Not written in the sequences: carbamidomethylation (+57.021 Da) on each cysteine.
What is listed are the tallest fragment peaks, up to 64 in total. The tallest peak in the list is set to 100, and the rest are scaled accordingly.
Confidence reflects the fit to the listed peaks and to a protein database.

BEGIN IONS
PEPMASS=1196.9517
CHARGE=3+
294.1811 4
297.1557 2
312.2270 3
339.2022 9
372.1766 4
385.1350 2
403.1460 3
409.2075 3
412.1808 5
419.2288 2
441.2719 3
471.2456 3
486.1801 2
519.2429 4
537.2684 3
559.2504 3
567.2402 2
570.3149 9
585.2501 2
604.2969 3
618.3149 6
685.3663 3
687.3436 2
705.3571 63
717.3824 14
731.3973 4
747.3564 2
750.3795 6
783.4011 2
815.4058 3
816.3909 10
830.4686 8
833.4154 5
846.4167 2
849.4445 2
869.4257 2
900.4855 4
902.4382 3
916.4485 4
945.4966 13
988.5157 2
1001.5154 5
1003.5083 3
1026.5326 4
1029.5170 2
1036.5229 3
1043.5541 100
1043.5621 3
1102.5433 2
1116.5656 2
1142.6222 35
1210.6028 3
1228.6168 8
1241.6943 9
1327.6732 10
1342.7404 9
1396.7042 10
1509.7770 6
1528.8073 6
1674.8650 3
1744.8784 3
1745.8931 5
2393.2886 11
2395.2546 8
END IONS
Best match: VVIEEFLDGPEVSLFAVTDGETVVPLQPAQDFK
Chance of being right: 99%
Could also be: n/a
Chemical formula: C165H254N36O53 | Mass error: +1.3 ppm | Share of listed intensity explained: 80% | Bonds covered: 21 of 32 | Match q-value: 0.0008 | Protein match: Phosphoribosylamine--glycine ligase (purD, A0ABY3Z2V5) | Location: 172-204 | Species: Streptomyces rimosus | Observed mass: 3587.833 Da | Residues whose order the peaks leave open: V1-I3, G9-E11, S13-F15, T18-D19, G20-E21, P25-L26, P28-A29, F32-K33
Peak identities: 294.1811 = y2, 409.2075 = y3, 537.2684 = y4, 705.3571 = y6, 833.4154 = y7, 1043.5541 = y9, 1142.6222 = y10, 1241.6943 = y11, 1342.7404 = y12, 1528.8073 = y14, 1744.8784 = y16, 312.2270 = b3, 441.2719 = b4, 570.3149 = b5, 717.3824 = b6, 830.4686 = b7, 945.4966 = b8, 1228.6168 = b11, 1327.6732 = b12, 1674.8650 = b15, 1745.8931 = b16, 687.3436 = y6-H2O, 815.4058 = y7-H2O, 816.3909 = y7-NH3, 1026.5326 = y9-NH3, 1210.6028 = b11-H2O, 1396.7042 = b13-H2O, 1509.7770 = b14-H2O, 297.1557 = int QPA, 339.2022 = int PLQ, 372.1766 = int IEE, 403.1460 = int TDGE, 412.1808 = int PAQD, 419.2288 = int SLFA, 471.2456 = int VIEE, 519.2429 = int IEEF, 559.2504 = int PAQDF

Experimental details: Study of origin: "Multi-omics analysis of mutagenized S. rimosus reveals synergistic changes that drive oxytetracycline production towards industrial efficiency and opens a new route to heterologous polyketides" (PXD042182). Organism of origin: Streptomyces rimosus subsp. rimosus. Conditions of this sample: material: cells. Protein digestion was performed with trypsin. Which instrument? Q Exactive HF. Processing: isotope clusters collapsed and converted to charge 1; other peaks left as measured.